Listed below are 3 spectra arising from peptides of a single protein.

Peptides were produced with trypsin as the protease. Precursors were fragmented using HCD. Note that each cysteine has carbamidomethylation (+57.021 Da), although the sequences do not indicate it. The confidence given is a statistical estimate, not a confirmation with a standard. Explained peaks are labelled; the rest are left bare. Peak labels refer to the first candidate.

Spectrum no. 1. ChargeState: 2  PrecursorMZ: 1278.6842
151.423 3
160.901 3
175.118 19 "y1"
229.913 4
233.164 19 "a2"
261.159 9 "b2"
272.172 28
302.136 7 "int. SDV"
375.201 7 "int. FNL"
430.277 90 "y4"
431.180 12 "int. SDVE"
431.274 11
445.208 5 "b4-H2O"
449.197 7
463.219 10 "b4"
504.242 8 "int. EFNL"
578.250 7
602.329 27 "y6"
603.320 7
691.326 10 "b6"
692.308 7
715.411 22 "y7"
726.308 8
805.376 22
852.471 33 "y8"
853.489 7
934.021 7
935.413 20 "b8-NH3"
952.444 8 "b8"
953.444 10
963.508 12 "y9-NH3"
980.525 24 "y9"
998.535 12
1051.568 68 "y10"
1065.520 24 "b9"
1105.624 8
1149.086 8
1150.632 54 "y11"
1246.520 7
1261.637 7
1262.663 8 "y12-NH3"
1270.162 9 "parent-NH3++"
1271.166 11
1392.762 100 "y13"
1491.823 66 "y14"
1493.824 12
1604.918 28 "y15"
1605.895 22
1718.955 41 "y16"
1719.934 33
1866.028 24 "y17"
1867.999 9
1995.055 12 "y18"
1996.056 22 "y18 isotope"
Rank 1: FISDVEFNLVLEVAQHLGDGVVR, 90%

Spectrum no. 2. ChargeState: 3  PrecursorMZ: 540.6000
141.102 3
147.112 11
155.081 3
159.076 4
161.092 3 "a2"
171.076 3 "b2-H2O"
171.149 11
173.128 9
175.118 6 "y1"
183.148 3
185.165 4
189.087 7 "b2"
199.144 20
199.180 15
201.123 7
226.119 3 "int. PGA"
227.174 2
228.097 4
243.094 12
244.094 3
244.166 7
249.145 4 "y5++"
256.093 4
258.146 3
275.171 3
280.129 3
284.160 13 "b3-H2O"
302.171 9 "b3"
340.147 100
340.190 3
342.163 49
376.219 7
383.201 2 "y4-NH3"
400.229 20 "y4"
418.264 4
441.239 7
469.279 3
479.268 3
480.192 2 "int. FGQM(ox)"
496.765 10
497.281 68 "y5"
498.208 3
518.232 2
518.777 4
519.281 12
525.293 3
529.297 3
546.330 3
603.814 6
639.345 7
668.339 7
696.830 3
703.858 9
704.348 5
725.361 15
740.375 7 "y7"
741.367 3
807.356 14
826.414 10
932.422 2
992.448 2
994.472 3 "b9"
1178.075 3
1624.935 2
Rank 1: TSLVFGQM(ox)NEPPGAR, 99%

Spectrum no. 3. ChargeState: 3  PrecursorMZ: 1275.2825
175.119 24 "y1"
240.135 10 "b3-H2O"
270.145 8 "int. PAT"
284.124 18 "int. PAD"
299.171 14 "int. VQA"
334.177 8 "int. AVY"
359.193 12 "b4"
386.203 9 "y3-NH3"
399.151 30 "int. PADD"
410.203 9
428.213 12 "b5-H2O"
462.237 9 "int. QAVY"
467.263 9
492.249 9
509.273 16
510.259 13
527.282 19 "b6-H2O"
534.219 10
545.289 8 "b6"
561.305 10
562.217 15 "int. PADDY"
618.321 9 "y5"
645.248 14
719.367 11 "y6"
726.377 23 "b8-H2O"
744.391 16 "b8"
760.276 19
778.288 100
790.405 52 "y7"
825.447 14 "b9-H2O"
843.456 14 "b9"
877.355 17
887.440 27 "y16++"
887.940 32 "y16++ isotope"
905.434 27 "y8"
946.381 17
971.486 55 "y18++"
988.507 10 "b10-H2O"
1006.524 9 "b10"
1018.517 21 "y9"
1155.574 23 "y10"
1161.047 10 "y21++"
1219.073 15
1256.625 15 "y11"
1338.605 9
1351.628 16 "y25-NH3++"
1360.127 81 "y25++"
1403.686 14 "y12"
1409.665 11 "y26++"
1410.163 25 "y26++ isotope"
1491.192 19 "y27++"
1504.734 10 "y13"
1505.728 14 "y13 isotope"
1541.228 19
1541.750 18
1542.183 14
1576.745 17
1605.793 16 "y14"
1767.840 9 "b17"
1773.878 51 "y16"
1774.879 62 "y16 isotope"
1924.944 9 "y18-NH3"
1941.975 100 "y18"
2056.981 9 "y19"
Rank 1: GSITSVQAVYVPADDYTDPAPATTFTHLDATTNLDR, 99%

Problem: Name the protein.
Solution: ATP synthase subunit beta (atpD, Q6MGM7, Bdellovibrio bacteriovorus).

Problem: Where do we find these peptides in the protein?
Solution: FISDVEFNLVLEVAQHLGDGVVR (36-58), TSLVFGQMNEPPGAR (208-222), GSITSVQAVYVPADDYTDPAPATTFTHLDATTNLDR (295-330).

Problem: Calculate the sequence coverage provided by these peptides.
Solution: Coverage: 74 of 468 residues, 16%.